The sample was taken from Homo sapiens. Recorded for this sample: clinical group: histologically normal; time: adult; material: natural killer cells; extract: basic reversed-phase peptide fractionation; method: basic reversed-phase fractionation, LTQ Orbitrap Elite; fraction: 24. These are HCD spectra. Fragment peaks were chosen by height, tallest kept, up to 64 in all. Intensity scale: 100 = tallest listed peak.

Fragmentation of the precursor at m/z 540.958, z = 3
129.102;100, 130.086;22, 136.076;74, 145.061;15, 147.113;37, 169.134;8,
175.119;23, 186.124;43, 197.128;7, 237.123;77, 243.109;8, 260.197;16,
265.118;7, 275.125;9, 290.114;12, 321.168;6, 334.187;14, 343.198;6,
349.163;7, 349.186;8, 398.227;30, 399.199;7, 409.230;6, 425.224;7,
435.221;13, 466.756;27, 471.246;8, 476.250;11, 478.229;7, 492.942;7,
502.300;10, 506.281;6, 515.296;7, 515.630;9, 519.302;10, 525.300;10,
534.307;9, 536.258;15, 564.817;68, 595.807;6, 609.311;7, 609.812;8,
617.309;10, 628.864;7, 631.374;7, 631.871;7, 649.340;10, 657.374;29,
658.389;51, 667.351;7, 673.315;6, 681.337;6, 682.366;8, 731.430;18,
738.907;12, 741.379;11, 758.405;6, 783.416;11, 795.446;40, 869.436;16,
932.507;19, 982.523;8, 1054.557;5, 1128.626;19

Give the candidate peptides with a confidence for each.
{"(+43.01)-TYGKPVHHGVNQLK": "99%"}

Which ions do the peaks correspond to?
y1-H2O = 129.102, y1-NH3 = 130.086, imm(Y) = 136.076, b1 = 145.061, y1 = 147.113, internal PV-CO = 169.134, internal GK = 186.124, internal PV = 197.128, internal NQ = 243.109, y2 = 260.197, internal HH = 275.125, b2-H2O = 290.114, internal PVH = 334.187, internal YGK = 349.186, y7++ = 398.227, internal GVNQ = 399.199, y8++ = 466.756, internal PVHH = 471.246, y13+++ = 492.942, y4 = 502.300, y10++ = 564.817, b11++ = 617.309, y11++ = 628.864, y12++ = 657.374, y6 = 658.389, b12++ = 681.337, y13++ = 738.907, y7 = 795.446, y8 = 932.507, y10 = 1128.626